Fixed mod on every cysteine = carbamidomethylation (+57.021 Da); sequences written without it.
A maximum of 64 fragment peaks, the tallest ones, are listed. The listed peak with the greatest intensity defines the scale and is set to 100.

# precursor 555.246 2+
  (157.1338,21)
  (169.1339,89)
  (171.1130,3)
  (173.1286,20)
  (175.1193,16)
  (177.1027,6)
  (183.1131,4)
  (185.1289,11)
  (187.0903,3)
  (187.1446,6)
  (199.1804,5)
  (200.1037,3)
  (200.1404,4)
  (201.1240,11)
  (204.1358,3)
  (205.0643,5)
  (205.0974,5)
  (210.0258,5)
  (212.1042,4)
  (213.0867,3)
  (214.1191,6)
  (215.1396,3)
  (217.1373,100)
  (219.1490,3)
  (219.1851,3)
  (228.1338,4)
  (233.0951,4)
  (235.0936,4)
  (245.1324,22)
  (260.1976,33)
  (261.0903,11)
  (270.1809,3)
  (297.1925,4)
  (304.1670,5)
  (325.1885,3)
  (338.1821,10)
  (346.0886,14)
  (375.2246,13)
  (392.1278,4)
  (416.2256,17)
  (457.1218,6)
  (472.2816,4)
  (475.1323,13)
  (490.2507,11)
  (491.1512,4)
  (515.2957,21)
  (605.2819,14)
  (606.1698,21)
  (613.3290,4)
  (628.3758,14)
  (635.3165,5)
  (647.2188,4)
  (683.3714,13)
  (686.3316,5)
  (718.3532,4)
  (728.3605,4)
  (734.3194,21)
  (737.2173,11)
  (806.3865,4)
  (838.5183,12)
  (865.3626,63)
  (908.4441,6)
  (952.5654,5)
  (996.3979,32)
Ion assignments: 260.1976 (y2 +IK), 375.2246 (y3 +D), 490.2507 (y4 +D), 605.2819 (y5 +D), 734.3194 (y6 +E), 865.3626 (y7 +M), 996.3979 (y8 +M), 245.1324 (b2 +IM), 217.1373 (a2), 346.0886 (int(DDD)), 475.1323 (int(EDDD))
Proposed peptide: IMMEDDDIK
ID confidence: secure, 99%
Calculated mass: 1108.4780 Da | Matched intensity: 42% | Backbone bonds with an ion: 7 of 8 | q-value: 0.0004 | Source protein: Glyceraldehyde-3-phosphate dehydrogenase (GAPD1, B8BQU2) | Protein positions: 55-63 | Neutral mass: 1108.477 Da | Residues the ladder does not order: I8-K9

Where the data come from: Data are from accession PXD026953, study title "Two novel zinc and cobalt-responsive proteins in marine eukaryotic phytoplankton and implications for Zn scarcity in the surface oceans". The study asks how marine diatoms respond at the proteome level to scarce zinc and cobalt, and identifies two Zn/Co responsive proteins (ZCRP-A and ZCRP-B). In this dataset, Thalassiosira pseudonana cultures grown with added zinc (no cobalt) or with a range of added cobalt (no zinc) were analysed by label-free global proteomics. Recorded for this sample: organism: Thalassiosira pseudonana; strain: CCMP1335; material: whole cells; treatment: cobalt added (no zinc); time: log phase; medium: EDTA-buffered trace metal seawater medium. Protease for the digest: trypsin. Mass spectrometer used: Q Exactive.